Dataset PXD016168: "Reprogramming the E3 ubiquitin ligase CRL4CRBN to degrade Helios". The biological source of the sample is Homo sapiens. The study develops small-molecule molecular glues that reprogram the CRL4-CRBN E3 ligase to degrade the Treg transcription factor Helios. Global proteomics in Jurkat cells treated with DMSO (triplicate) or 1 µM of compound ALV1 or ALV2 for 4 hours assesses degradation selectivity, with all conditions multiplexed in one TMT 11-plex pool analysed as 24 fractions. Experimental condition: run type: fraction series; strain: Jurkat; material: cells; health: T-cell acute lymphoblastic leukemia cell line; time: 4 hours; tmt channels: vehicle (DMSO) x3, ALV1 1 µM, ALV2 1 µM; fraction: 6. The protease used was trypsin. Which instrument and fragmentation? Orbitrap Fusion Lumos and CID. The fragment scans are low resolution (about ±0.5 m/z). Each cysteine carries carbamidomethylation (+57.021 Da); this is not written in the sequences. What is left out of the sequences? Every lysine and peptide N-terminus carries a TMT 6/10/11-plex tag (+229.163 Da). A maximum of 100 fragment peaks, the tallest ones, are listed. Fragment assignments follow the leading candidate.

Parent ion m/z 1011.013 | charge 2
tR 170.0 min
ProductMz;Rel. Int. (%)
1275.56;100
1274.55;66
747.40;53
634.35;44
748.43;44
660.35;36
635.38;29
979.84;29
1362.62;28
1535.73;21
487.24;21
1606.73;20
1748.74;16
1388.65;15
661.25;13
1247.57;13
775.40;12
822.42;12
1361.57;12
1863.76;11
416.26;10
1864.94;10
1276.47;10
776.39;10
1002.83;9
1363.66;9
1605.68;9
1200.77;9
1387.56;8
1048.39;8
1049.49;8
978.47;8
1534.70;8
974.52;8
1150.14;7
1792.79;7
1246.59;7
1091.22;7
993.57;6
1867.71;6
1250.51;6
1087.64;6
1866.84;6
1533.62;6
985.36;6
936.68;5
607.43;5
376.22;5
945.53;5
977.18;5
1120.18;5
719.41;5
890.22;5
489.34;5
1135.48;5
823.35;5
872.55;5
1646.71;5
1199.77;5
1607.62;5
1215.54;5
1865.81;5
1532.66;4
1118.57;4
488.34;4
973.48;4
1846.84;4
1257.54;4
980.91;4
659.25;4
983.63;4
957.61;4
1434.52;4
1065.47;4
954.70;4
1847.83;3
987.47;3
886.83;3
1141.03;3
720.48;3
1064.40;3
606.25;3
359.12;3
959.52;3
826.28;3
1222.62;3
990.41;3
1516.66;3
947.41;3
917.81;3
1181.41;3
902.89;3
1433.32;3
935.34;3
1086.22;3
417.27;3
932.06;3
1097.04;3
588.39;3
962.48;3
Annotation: 660.35: y6; 775.40: y7; 489.34: y9²⁺; 1048.39: y10; 1274.55: y12; 1387.56: y13; 1534.70: y14; 1605.68: y15; 416.26: b1; 487.24: b2; 634.35: b3; 747.40: b4; 973.48: b6; 1246.59: b9; 1361.57: b10; 1846.84: b15; 1257.54: y12-NH3; 1516.66: y14-H2O; 606.25: a3; 719.41: a4; 945.53: a6; 417.27: b1 M+1; 488.34: b2 M+1; 661.25: y6 M+1; 1847.83: b15 M+1
Peptide: WAFIPEASDDSGLEVR (confidence 0.99)
PTMs: only the fixed ones | Molecular formula: C88[13C]4H138N21[15N]O29 | Share of listed intensity explained: 35% | Cleavages seen: 9 of 15 | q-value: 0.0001 | Protein's organism: Homo sapiens | Observed mass: 2020.011 Da | Order not fixed by the main ion series: P5-E6, S8-D9, S11-V15